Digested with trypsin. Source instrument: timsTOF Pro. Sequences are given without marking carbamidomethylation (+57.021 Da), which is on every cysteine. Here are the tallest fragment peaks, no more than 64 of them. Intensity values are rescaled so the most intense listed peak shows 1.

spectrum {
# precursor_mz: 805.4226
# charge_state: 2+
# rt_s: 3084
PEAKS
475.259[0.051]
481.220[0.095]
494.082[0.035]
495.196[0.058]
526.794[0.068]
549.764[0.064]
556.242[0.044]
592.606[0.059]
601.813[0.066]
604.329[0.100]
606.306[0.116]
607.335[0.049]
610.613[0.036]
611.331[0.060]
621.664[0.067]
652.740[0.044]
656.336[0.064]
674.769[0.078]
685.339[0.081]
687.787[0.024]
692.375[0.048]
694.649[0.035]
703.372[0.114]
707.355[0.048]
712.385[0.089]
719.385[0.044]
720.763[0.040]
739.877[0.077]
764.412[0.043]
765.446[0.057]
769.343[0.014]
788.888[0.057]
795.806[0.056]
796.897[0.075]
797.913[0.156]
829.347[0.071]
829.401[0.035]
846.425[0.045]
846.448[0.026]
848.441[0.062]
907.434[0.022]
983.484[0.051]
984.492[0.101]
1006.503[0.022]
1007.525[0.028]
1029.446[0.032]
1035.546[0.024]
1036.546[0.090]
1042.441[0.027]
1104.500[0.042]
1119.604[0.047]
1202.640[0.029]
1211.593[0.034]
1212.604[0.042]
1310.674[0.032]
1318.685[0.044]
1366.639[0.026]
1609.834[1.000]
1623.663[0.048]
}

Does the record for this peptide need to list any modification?
Modifications to report: none.

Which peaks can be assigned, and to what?
mz,ion
1609.83,precursor
606.31,y10++
703.37,y12-H2O++
604.33,y5
712.39,y12++
796.90,precursor-NH3++
601.81,b10-H2O++
549.76,y9++
495.20,internal-DHNQ
983.48,y8
1119.60,b9
846.43,y7
764.41,b6
1212.60,y10 isotope
829.40,y7-NH3
1211.59,y10
1310.67,y11
1202.64,b10-H2O
1006.50,b8

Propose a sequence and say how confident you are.
1. WLVLDHNQITNEK	very high, 99%

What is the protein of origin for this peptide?
Lumican (A0A8C7R169, Oncorhynchus mykiss), residues 135 to 147 (other genes whose proteins hold it: 6).

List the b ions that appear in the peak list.
b6, b8 and b9.

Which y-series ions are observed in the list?
y5, y7, y8, y9, y10, y11 and y12.

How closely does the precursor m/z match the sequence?
Computed m/z 805.4203, giving +2.9 ppm error.